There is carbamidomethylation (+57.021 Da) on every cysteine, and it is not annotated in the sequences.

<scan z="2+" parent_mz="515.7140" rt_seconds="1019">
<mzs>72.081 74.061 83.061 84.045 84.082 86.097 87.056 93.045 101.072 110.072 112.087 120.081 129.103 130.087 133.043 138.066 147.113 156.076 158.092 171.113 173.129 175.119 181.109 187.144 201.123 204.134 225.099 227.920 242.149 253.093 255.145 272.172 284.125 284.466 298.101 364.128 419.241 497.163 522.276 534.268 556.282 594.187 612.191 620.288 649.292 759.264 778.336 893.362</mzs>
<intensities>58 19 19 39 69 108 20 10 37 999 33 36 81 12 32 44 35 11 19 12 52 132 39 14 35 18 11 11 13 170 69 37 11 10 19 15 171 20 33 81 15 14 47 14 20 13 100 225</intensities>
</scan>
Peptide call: HDEDDFPR
Posterior probability: 99%
Mods: none | Calculated mass: 1029.4152 Da | Matched intensity: 72% | Cleavages seen: 7 of 7 | Protein match: 5-deoxyglucuronate isomerase (Pden_1672, A1B2M5) | Location: 172-179 | Taxon: Paracoccus denitrificans | Precursor neutral mass: 1029.413 Da | Order not shown by the fragments: none
Fragment annotation:
imm E-H2O	84.045
imm H	110.072
imm R-NH3	112.087
imm F	120.081
y1-NH3	158.092
y1	175.119
a2	225.099
b2	253.093
y2-NH3	255.145
y2	272.172
b3-H2O	364.128
y3	419.241
b4	497.163
y4	534.268
b5	612.191
y5	649.292
b6	759.264
y6	778.336
y7	893.362

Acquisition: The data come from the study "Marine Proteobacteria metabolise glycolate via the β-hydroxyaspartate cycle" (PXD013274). The biological material was derived from Paracoccus denitrificans PD1222. Sample details: strain: PD1222; material: cells; time: mid-exponential phase; extract: SDS lysate, tryptic peptides (SP3). Digestion was done with trypsin. Note that the instrument was Q Exactive.